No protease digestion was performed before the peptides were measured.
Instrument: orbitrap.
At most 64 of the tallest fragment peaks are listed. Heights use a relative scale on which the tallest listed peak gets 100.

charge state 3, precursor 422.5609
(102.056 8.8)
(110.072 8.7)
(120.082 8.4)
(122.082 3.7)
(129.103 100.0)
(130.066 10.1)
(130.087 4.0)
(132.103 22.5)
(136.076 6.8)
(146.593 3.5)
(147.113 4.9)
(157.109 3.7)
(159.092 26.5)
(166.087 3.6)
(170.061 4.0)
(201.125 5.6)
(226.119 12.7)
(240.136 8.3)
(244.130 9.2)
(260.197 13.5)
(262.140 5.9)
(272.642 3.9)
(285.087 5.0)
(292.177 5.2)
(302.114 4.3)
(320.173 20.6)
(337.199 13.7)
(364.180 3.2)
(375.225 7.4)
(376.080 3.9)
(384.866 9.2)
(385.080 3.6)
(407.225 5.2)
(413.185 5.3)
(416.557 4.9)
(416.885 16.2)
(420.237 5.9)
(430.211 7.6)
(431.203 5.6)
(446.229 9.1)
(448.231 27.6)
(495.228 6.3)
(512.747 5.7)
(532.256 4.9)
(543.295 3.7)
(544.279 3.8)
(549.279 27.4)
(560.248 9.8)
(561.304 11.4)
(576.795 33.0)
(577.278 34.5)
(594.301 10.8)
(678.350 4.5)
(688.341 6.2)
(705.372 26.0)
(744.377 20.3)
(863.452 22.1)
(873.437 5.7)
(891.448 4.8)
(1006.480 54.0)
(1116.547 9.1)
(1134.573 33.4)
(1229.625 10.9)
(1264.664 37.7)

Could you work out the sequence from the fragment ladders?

Precursor m/z 422.5609 at 3+ works out to 1264.661 Da neutral mass.

Starting from water plus a proton (19.018), the y series reads from the C-terminus:
y1 132.103: +113.085 = L/I
y2 260.197: +128.094 = K
y3 375.225: +115.028 = D
y4 561.304: +186.079 = W
Remaining mass between the last y ion and MH+: 704.36 = a gap (residues unknown)

Reading from the N-terminal end, the b series starts at a proton (1.007):
b2 320.173: +319.166 = a mass that would fit R + Y
b3 448.231: +128.058 = Q
b4 577.278: +129.047 = E
b5 705.372: +128.094 = K
b6 891.448: +186.076 = W
b7 1006.480: +115.032 = D
b8 1134.573: +128.093 = K
End of the b ladder to MH+ - H2O: 113.08 = L/I

Sequence with mass gaps: [319.166]QEKWDKL. L = Leu or Ile.

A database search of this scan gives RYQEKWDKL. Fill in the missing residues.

The gap of 319.166 is RY, calculated 319.164.
Whole peptide: calculated 1264.656 Da, measured 1264.661.

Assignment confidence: confident
Peak annotations: 1006.480 b7 | 577.278 b4 | 1134.573 b8 | 448.231 b3 | 549.279 a4 | 159.092 Imm-W | 705.372 b5 | 132.103 y1 | 863.452 a6 | 320.173 b2 | 416.885 parent-NH3 3+ | 260.197 y2 | 561.304 y4 | 560.248 b4-NH3 | 244.130 int DK | 446.229 b6 2+ | 102.056 Imm-E | 430.211 int KWD | 375.225 y3 | 136.076 Imm-Y | 495.228 b7-NH3 2+ | 688.341 b5-NH3 | 420.237 a3 | 873.437 b6-H2O | 431.203 b3-NH3 | 292.177 a2 | 416.557 parent-H2O 3+ | 891.448 b6 | 302.114 int WD | 272.642 y4-NH3 2+ | 544.279 y4-NH3 | 543.295 y4-H2O